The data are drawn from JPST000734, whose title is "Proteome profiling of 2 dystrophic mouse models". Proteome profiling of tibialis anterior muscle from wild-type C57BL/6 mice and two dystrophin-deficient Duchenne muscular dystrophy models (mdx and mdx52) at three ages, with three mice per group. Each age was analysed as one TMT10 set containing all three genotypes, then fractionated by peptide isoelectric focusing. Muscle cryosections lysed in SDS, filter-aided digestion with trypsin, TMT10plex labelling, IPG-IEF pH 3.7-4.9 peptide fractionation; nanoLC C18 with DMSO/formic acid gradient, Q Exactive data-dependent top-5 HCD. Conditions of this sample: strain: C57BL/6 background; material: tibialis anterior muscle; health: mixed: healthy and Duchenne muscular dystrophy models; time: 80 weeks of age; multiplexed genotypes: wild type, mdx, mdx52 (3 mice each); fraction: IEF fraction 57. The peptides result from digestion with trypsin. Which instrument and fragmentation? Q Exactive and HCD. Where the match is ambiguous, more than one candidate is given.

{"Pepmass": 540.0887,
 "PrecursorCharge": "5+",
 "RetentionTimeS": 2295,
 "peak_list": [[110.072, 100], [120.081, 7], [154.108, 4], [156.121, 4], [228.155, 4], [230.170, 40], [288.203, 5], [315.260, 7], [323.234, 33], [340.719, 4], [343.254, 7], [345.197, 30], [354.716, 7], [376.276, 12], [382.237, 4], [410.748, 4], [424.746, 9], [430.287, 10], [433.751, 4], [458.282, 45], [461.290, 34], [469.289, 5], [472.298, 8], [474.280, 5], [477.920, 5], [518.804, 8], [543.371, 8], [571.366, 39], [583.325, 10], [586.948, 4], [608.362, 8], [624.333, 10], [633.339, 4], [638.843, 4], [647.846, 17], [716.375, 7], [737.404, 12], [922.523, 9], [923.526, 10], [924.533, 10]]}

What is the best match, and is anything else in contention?
(tmt)-DLIHTGVANDHEEDFELRK(tmt), 99%

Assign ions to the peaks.
376.28 -> y1 | 323.23 -> y3++ | 461.29 -> y5++ | 583.33 -> y7++ | 647.85 -> y8++ | 716.38 -> y9++ | 477.92 -> y9+++ | 345.20 -> b1 | 458.28 -> b2 | 571.37 -> b3 | 354.72 -> b4++ | 433.75 -> b6++ | 518.80 -> b8++ | 633.34 -> b10++ | 638.84 -> y8-H2O++ | 424.75 -> b6-H2O++ | 474.28 -> b7-H2O++ | 624.33 -> b10-H2O++ | 430.29 -> a2 | 543.37 -> a3 | 110.07 -> imm(H) | 120.08 -> imm(F) | 230.17 -> intact tag

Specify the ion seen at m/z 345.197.
m/z 345.197 corresponds to b1, i.e. the first residue (D), charge 1+.

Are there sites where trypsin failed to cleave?
1: after R18.

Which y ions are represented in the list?
y1, y3, y5, y7, y8 and y9.